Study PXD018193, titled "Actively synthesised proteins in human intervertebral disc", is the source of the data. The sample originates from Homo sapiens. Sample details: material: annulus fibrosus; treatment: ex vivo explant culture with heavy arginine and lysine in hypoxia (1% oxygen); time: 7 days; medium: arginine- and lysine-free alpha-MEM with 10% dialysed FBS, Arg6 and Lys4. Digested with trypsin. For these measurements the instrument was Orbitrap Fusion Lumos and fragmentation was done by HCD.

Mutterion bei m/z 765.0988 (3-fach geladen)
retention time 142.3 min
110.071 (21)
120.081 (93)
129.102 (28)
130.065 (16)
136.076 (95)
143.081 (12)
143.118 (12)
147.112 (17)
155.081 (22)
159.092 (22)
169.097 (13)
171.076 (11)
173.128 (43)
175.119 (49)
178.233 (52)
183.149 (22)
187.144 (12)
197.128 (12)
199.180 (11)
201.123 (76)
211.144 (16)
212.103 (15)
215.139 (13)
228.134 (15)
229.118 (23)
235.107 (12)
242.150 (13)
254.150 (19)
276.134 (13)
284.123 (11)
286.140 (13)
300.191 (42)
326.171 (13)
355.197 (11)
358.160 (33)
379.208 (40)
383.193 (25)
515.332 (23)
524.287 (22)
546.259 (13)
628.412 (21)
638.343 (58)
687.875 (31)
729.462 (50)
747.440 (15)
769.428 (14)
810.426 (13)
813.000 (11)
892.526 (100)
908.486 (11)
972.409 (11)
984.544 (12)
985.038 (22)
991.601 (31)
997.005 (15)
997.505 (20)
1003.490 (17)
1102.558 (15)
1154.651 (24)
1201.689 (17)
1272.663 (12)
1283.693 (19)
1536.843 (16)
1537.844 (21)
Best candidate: SIVVSGLTPGVEYVYTIQVLR
Confidence: very strong, 99%
Modifications: none | Mass error: +0.7 ppm | Bond coverage: 11 of 20 | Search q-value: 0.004 | Protein's organism: Homo sapiens | Termini: one end was not made by the enzyme
Labelled peaks: Y immonium (136.076) | a(2) (173.128) | y(1) (175.119) | b(2) (201.123) | PGV internal (254.150) | GVE internal (286.140) | b(3) (300.191) | TPGV internal (355.197) | PGVE internal (383.193) | y(4) (515.332) | PGVEY internal (546.259) | y(5) (628.412) | y(6) (729.462) | y(7) (892.526) | y(8) (991.601) | y(9) (1154.651) | y(10) (1283.693) | y(13) (1536.843) | y(13) isotope (1537.844)